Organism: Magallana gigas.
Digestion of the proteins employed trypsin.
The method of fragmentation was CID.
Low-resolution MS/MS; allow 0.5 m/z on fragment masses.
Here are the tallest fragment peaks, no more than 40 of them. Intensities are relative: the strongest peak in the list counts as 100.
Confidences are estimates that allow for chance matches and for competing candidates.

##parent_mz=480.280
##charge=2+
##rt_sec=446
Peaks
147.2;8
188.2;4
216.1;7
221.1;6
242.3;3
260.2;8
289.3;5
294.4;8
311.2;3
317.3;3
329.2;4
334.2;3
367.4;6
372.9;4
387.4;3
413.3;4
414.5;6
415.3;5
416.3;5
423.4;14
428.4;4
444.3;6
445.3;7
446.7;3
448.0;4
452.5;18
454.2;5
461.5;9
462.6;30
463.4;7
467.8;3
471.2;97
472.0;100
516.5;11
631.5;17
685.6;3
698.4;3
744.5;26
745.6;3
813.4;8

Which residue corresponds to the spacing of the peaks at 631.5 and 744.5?
Observed difference: 113.0. Matching residue: leucine or isoleucine (L/I). Residue mass: 113.1.

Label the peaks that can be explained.
471.2: precursor-H2O++; 744.5: y6; 631.5: y5; 423.4: y7++; 516.5: y4; 147.2: y1; 813.4: b7; 216.1: b2; 444.3: b4; 372.9: y6++; 329.2: b3; 188.2: a2; 745.6: y6 13C; 685.6: b6; 311.2: b3-H2O

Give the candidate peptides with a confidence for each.
NTIDKLQK
Certainty: very strong

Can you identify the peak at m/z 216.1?
m/z 216.1 is identified as b2, representing the first 2 residues (NT), charge 1+.

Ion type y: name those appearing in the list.
y1, y4, y5, y6 and y7.

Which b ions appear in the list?
b2, b3, b4, b6 and b7.

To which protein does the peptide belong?
Mitochondria-eating protein C-terminal domain-containing protein (A0A8W8KSA7), residues 342 to 349.